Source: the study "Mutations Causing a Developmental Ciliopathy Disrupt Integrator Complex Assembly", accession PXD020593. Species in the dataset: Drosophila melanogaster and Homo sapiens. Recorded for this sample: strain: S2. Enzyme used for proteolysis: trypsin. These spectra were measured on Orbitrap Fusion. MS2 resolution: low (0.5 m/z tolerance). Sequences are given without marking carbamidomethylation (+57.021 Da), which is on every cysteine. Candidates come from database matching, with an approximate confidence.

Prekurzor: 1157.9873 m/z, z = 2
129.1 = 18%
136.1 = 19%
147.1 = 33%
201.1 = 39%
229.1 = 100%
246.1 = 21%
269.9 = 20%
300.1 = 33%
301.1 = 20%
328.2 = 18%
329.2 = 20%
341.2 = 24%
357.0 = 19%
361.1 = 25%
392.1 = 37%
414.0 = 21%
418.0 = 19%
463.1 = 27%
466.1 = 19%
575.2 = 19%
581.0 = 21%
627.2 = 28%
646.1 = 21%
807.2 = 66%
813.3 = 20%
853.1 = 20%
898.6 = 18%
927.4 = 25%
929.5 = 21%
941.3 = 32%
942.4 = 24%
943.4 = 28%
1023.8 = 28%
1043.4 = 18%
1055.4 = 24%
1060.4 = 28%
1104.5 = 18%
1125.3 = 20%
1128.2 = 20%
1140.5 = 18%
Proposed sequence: VEAFDEEDFEYQDASMYVK
Probability correct: 90%
Calculated mass: 2313.9624 Da
Precursor mass error: -1.0 ppm
Share of listed intensity explained: 37%
Organism: Drosophila melanogaster
Precursor neutral mass: 2313.960 Da
Labelled peaks: 129.1 [y1-H2O] | 136.1 [imm Y] | 147.1 [y1] | 201.1 [a2] | 229.1 [b2] | 246.1 [y2] | 300.1 [b3] | 627.2 [y5] | 813.3 [y7] | 941.3 [y8] | 942.4 [y8 13C] | 1104.5 [y9]